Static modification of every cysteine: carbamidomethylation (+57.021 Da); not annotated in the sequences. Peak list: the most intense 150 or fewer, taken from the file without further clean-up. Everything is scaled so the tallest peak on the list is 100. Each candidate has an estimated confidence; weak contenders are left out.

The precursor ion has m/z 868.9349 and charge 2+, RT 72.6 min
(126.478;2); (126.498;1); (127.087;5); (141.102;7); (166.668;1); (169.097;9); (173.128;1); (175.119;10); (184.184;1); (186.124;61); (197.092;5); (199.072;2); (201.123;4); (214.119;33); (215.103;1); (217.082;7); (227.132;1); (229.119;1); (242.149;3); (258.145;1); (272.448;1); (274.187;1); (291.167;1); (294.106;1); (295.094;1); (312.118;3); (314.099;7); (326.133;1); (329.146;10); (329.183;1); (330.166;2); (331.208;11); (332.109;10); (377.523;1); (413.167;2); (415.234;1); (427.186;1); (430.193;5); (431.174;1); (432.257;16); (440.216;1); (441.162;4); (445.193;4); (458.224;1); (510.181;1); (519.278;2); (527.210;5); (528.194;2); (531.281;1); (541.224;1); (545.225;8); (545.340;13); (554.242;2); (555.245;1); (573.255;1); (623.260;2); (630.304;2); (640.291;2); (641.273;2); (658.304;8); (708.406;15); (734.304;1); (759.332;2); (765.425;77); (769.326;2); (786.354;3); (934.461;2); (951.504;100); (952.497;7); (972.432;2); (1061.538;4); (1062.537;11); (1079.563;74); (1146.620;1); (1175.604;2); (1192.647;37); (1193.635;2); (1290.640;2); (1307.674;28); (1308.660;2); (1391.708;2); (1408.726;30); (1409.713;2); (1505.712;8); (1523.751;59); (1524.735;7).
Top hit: NVDTDLQWGYLTGVR (99%)
Mods: none; Calculated mass: 1735.8529 Da; Explained intensity: 87%; Bond coverage: 13 of 14; Protein match: Fructose-bisphosphate aldolase (SMACR_08213, A0A8S8ZDL3); Organism: Sordaria macrospora
Explained peaks: 951.504 is y8; 765.425 is y7; 1079.563 is y9; 186.124 is a2; 1523.751 is y13; 1192.647 is y10; 214.119 is b2; 1408.726 is y12; 1307.674 is y11; 432.257 is y4; 708.406 is y6; 545.340 is y5; 331.208 is y3; 1062.537 is y9-17; 332.109 is int. DTD; 175.119 is y1; 329.146 is b3; 545.225 is b5; 658.304 is b6; 217.082 is int. DT; 314.099 is int. DTD-18; 430.193 is b4; 197.092 is b2-17; 527.210 is b5-18; 201.123 is int. DL-28; 445.193 is int. DTDL; 312.118 is b3-17; 242.149 is int. LQ; 640.291 is b6-18; 641.273 is b6-17; 1290.640 is y11-17; 413.167 is b4-17; 528.194 is b5-17; 1391.708 is y12-17; 330.166 is int. TDL; 199.072 is int. DT-18; 431.174 is int. VDTD; 215.103 is int. VD; 274.187 is y2; 415.234 is y4-17; 531.281 is y9-18^2; 458.224 is int. TDLQ; 258.145 is int. TGV; 229.119 is int. DL

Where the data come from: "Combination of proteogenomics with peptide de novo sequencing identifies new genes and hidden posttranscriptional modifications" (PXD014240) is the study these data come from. The sample was sourced from Sordaria macrospora. Experimental condition: strain: R19027 (wild type); genotype: wild type; genome: PRJNA391581; material: mycelium; time: 7 days; medium: BMM liquid medium; method: trypsin digestion, pH 8. The sample was digested using trypsin.